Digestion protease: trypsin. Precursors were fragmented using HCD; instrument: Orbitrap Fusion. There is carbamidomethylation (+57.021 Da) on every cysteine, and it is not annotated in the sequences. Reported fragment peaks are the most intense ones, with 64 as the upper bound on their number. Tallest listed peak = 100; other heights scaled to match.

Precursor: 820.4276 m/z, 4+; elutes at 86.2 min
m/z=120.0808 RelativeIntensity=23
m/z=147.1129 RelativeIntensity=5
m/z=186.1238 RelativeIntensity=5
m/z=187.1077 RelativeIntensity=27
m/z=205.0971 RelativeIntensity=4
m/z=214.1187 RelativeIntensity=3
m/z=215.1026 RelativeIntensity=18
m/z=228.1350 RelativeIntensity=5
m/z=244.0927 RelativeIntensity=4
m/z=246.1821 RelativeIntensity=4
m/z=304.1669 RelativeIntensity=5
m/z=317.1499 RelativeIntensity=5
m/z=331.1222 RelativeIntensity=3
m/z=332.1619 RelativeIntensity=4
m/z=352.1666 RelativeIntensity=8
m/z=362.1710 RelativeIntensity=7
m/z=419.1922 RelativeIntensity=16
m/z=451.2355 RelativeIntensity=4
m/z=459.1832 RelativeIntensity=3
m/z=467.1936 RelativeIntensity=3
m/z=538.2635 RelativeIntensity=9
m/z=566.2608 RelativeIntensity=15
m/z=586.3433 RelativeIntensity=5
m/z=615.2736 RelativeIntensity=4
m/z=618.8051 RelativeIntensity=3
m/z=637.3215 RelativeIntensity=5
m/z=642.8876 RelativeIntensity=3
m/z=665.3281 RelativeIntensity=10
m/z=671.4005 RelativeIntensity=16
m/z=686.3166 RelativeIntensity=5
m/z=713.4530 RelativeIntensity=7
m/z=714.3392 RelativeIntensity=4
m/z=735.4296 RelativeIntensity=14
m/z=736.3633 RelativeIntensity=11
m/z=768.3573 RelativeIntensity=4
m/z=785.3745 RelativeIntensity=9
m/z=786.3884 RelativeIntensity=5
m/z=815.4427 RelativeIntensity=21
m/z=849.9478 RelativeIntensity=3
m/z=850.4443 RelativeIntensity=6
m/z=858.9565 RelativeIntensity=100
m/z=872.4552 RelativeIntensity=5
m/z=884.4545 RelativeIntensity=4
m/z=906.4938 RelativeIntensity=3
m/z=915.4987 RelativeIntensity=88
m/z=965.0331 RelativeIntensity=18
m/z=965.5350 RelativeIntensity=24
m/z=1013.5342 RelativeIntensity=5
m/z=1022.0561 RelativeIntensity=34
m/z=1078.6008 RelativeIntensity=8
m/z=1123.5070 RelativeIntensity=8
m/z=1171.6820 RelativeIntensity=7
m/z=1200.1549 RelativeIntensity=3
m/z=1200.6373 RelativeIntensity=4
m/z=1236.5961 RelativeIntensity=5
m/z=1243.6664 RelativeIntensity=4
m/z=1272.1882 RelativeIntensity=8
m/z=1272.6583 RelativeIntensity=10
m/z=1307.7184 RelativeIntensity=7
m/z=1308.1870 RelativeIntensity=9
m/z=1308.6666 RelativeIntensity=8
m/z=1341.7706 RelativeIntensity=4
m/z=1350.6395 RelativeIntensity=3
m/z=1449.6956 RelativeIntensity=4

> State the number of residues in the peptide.
31 residues in total.

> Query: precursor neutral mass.
It is 3277.681 Da, since (m/z − 1.00728) × 4 gives that value.

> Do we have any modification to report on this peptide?
No, none.

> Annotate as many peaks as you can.
* 147.11 = y1 +K
* 246.18 = y2 +V
* 713.45 = y7
* 1171.68 = y11
* 586.34 = y11²⁺
* 642.89 = y12²⁺ +L
* 1341.77 = y13 +G
* 671.40 = y13²⁺
* 735.43 = y14²⁺ +Q
* 815.44 = y15²⁺ +C
* 858.96 = y16²⁺ +S
* 915.50 = y17²⁺ +I
* 965.03 = y18²⁺ +V
* 1022.06 = y19²⁺ +N
* 1078.60 = y20²⁺ +L
* 1200.15 = y22²⁺ +DQ
* 1243.67 = y23²⁺ +S
* 1272.19 = y24²⁺ +G
* 215.10 = b2 +DV
* 362.17 = b3 +F
* 419.19 = b4 +G
* 566.26 = b5 +F
* 665.33 = b6 +V
* 736.36 = b7 +A
* 1123.51 = b11
* 1236.60 = b12 +L
* 1350.64 = b13 +N
* 1449.70 = b14 +V
* 849.95 = y16-H2O²⁺
* 850.44 = y16-NH3²⁺
* 906.49 = y17-H2O²⁺
* 1013.53 = y19-NH3²⁺
* 187.11 = a2
* 538.26 = a5
* 186.12 = int NV-CO
* 205.10 = int FG
* 214.12 = int NV
* 228.14 = int LN
* 244.09 = int DQ
* 304.17 = int VFG
* 331.12 = int SDQ
* 352.17 = int FGF
* 451.24 = int VFGF
* 120.08 = immonium F
* 965.54 = y18²⁺ M+1

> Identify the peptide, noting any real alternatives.
DVFGFVAGSDQLNVISCQGLSQSRPGISLVK
Confidence in the match: firm, 99%

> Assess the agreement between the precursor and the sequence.
The theoretical value, m/z 820.4264, yields a relative error of +1.5 ppm.

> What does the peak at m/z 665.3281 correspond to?
m/z 665.3281 is due to b6, that is, the first 6 residues (DVFGFV), charge 1+.

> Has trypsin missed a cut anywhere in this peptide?
No, none.

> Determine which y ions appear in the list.
y1, y2, y7, y11, y12, y13, y14, y15, y16, y17, y18, y19, y20, y22, y23 and y24.